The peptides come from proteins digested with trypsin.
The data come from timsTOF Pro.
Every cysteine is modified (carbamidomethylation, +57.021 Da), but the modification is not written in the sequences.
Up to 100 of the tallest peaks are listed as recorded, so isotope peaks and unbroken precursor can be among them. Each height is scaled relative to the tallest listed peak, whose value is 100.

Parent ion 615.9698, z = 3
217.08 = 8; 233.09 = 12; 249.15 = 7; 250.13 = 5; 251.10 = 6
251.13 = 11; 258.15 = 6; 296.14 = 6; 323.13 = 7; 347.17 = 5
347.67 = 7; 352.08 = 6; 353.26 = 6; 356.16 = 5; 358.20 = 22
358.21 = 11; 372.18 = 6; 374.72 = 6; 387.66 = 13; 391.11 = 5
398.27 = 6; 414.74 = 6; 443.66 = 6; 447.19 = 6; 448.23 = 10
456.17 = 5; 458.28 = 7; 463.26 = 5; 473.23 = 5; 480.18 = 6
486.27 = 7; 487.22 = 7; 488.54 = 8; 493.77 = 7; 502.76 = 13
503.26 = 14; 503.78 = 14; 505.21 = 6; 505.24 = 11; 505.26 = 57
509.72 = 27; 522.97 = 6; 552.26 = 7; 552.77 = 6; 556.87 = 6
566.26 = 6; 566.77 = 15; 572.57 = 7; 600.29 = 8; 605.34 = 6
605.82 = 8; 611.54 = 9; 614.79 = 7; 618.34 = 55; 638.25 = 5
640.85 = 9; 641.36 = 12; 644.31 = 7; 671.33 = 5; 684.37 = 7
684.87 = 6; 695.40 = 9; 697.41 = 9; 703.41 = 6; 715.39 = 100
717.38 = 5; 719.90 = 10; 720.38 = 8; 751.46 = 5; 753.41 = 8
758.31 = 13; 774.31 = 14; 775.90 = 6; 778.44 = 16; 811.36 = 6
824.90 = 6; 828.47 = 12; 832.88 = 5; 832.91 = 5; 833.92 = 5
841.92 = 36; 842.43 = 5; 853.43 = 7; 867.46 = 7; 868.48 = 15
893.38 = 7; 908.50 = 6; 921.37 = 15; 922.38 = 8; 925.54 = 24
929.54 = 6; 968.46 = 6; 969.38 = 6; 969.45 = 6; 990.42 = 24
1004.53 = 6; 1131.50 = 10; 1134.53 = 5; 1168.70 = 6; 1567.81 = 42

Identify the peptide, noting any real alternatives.
YDEASAHFPLPLGLCR
How sure: 0.99

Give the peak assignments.
448.23 is y3; 505.26 is y4; 618.34 is y5; 715.39 is y6; 358.20 is y6++; 828.47 is y7; 414.74 is y7++; 925.54 is y8; 463.26 is y8++; 605.34 is y10++; 640.85 is y11++; 684.37 is y12++; 719.90 is y13++; 1567.81 is y14; 841.92 is y15++; 774.31 is b7; 387.66 is b7++; 921.37 is b8; 509.72 is b9++; 1131.50 is b10; 566.26 is b10++; 671.33 is b12++; 908.50 is y8-NH3; 775.90 is y14-NH3++; 832.91 is y15-H2O++; 251.10 is a2; 893.38 is a8; 296.14 is internal SAH; 641.36 is y11++ iso1; 684.87 is y12++ iso1; 842.43 is y15++ iso1

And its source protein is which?
DUF2218 domain-containing protein (CCNA_03804, A0A0H3CEE8), residues 46 to 61.

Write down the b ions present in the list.
b7, b8, b9, b10 and b12.

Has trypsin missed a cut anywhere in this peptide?
No site was missed.

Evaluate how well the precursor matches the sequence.
The error is -0.2 ppm relative to the theoretical m/z of 615.9699.